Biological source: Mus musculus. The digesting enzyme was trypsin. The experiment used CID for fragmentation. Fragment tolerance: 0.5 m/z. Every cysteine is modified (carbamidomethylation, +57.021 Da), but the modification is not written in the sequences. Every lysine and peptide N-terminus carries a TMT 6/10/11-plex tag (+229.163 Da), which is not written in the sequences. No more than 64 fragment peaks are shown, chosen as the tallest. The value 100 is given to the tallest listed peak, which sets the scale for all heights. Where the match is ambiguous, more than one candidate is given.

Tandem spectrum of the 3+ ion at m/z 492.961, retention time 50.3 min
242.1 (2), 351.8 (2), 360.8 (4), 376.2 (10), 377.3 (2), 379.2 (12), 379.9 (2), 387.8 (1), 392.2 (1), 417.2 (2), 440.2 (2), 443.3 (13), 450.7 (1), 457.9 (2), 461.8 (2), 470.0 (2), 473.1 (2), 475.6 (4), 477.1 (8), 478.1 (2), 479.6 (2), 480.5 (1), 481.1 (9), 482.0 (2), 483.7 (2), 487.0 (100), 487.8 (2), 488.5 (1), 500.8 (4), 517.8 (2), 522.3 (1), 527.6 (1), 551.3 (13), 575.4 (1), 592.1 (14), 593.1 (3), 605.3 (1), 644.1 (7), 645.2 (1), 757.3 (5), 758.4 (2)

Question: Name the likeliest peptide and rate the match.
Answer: LTAELQDTK (firm)

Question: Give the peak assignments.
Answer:
- 360.8: y4^2
- 376.2: y1
- 377.3: y1 13C
- 379.2: b5^2
- 417.2: y5^2
- 443.3: b6^2
- 477.1: y2
- 478.1: y2 13C
- 487.0: prec-18^3
- 500.8: b7^2
- 551.3: b8^2
- 592.1: y3
- 593.1: y3 13C
- 644.1: b4
- 645.2: b4 13C
- 757.3: b5
- 758.4: b5 13C

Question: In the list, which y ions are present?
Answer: y1, y2, y3, y4 and y5.